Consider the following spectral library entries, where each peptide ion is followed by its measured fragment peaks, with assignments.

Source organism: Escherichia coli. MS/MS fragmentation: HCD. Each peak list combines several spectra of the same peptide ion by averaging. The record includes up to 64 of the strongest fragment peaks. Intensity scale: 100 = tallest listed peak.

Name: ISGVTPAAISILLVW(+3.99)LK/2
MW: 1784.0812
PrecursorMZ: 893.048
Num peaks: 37
103.961 9
126.441 8
129.102 19 y1-H2O
134.993 12
144.081 27
147.113 12 y1
169.096 11 internal-PA
175.121 11
215.030 8
240.133 46 b3-H2O
244.128 11 internal-SGV
258.145 34 b3
260.277 9
303.439 100
327.167 43
329.217 45 a4
341.181 13 internal-TPAA
345.177 28 internal-SGVT
353.213 12 internal-PAAI
357.212 12 b4
422.238 11
433.243 11 y3-NH3
450.270 11 y3
458.259 17 b5
549.335 13 y4
664.427 10 y12^2+
666.416 11
775.500 11 y6
779.505 12
875.459 13
975.619 26 y8
1047.045 9
1088.696 17 y9
1159.734 18 y10
1327.834 80 y12
1329.832 20
1428.866 33 y13
Estimated confidence: 0.99

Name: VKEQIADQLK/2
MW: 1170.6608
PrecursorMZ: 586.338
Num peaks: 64
90.095 13
101.071 9 Q immonium
102.055 7 E immonium
110.072 36
115.087 3
120.081 13
120.095 3
129.066 6
129.102 100 y1-H2O
130.087 10 y1-NH3
136.076 7
137.104 4
137.117 13
141.102 6
147.113 10 y1
155.082 4
155.127 4
157.134 5
158.093 3
167.093 9
167.104 3
169.097 5
169.134 4
175.119 9
183.113 4
183.149 6
185.128 17
185.165 4
187.072 3
195.088 3
195.113 4
197.129 6
200.140 6
201.124 2
211.145 4 b2-NH3
215.139 3
223.155 4
226.119 3
228.171 5 b2
240.098 5
240.134 5
244.093 6
258.109 8
260.197 5 y2
284.196 4
286.140 5
300.155 3
315.130 7
353.183 5
357.177 3
357.214 3 b3
370.245 4 y3-H2O
371.193 4
371.229 7 y3-NH3
388.256 4 y3
424.219 3
503.283 5 y4
536.804 3 y9^2+
539.247 3
574.320 10 y5
687.404 6 y6
798.437 4 y7-NH3
815.461 3 y7
944.505 7 y8
Estimated confidence: 0.99

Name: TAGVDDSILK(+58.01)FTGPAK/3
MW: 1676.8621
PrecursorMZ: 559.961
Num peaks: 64
120.081 40 F immonium
129.066 8
129.102 66 y1-H2O
130.087 16 y1-NH3
136.076 29
143.118 19
145.097 100 a2
147.113 27 y1
157.097 13
157.134 11
159.077 9
159.092 32
159.113 19
170.092 9
171.113 9
172.116 17
173.092 41 b2
173.129 12
175.119 42
183.149 20
185.129 10
185.165 11
187.072 9
187.108 21
197.129 9
199.181 29
201.124 21 y2-NH3
211.144 10
213.160 9
215.139 9
217.137 65
227.176 10
228.135 8 y5-H2O^2+
230.113 14 b3
242.150 8
245.132 11
311.172 9 b4-H2O
316.169 11
318.093 9 internal-DDS
334.204 17
372.225 14 y4
460.291 30
473.272 14 y5
504.242 11
552.282 12
573.328 10
575.315 40
596.266 12
620.341 25 y6
646.353 60
660.367 9
675.343 21 y12^2+
691.341 12
709.352 31
753.398 9 y14^2+
759.437 11
766.358 12
775.421 11
788.416 9
806.437 26 y7
874.506 10
875.447 38
891.504 18
919.511 50
Estimated confidence: 0.99